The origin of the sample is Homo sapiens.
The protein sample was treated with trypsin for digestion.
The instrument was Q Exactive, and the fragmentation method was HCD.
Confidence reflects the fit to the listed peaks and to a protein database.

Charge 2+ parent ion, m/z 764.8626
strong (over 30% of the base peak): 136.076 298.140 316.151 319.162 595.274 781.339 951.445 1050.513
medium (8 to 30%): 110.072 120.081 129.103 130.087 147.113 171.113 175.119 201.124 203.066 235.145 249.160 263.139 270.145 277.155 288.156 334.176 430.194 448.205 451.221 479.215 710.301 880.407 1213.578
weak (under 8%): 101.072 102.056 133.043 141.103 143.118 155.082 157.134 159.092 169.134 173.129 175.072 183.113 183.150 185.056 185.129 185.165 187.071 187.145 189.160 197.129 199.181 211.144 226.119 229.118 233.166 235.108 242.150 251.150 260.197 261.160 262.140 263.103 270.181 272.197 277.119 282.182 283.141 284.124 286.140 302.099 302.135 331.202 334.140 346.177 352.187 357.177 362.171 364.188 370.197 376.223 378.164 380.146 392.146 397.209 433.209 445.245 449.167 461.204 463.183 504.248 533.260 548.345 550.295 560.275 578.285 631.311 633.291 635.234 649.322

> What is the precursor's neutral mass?
Computed: 1527.711 Da. Method: (m/z − 1.00728) × 2.

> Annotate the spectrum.
y1 147.113
y2 262.140
y3 319.162
y4 448.205
y5 595.274
y6 710.301
y7 781.339
y8 880.407
y9 951.445
y10 1050.513
y11 1213.578
b2 203.066
b3 316.151
b4 479.215
b5 578.285
b6 649.322
y1-H2O 129.103
y1-NH3 130.087
y3-NH3 302.135
y4-H2O 430.194
b2-H2O 185.056
b3-H2O 298.140
b4-H2O 461.204
b5-H2O 560.275
b6-H2O 631.311
a2 175.072
a3 288.156
a4 451.221
internal-VA-CO 143.118
internal-VA 171.113
internal-SL-CO 173.129
internal-SL-H2O 183.113
internal-AD 187.071
internal-SL 201.124
internal-DF-CO 235.108
internal-YV-CO 235.145
internal-AVA 242.150
internal-LY-CO 249.160
internal-DF 263.103
internal-YV 263.139
internal-VAV 270.181
internal-FE 277.119
internal-LY 277.155
internal-VAD 286.140
internal-EGD 302.099
internal-ADF 334.140
internal-YVA 334.176
internal-SLY-H2O 346.177
internal-AVAD 357.177
internal-SLY 364.188
internal-LYV 376.223
internal-DFE 392.146
internal-VADF 433.209
internal-DFEG 449.167
internal-ADFE 463.183
immonium E 102.056
immonium F 120.081
immonium Y 136.076

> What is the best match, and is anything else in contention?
{"DSLYVAVADFEGDK": 0.99}

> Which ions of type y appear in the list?
y1, y2, y3, y4, y5, y6, y7, y8, y9, y10 and y11.